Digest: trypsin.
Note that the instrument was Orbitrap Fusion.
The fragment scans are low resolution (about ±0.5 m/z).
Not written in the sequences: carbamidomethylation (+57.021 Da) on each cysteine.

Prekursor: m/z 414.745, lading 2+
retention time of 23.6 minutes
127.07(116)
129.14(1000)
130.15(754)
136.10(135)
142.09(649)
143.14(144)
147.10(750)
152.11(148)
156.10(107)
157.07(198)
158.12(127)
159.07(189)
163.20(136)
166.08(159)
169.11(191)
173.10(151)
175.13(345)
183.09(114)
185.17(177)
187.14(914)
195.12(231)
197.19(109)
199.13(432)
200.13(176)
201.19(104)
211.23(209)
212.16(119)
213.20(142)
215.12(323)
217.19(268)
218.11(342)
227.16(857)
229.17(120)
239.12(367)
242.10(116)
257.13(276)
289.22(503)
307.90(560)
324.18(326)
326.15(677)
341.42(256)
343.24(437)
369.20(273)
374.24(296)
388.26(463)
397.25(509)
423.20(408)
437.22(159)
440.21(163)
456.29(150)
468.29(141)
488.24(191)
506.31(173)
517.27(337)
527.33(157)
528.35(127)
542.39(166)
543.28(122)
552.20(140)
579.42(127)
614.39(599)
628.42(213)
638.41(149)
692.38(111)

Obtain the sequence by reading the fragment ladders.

In neutral form, the 2+ precursor at m/z 414.745 has a mass of 827.475 Da.

From a start of water plus a proton (19.018), the y ions read from the C-terminal end:
y1 147.10: +128.08 = K/Q
y2 218.11: +71.01 = A
y3 289.22: +71.11 = A
y4 388.26: +99.04 = V
y5 517.27: +129.01 = E
y6 614.39: +97.12 = P
Going from the last y ion to the whole peptide (MH+): 214.09 = a gap that fits D + V, or L/I + T (order open)

Sequence with mass gaps: {214.09}PEVAA(K/Q).

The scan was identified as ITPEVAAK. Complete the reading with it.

The gap of 214.09 is IT, calculated 214.132.
Calculated mass 827.475 Da; observed 827.475 Da.

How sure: very strong, 99%
Fragment ions: y1 (147.10); y2 (218.11); y3 (289.22); y4 (388.26); y5 (517.27); y6 (614.39); y6^2+ (307.90); b2 (215.12); y1-H2O (129.14); b2-H2O (197.19); b4-H2O (423.20); a2 (187.14)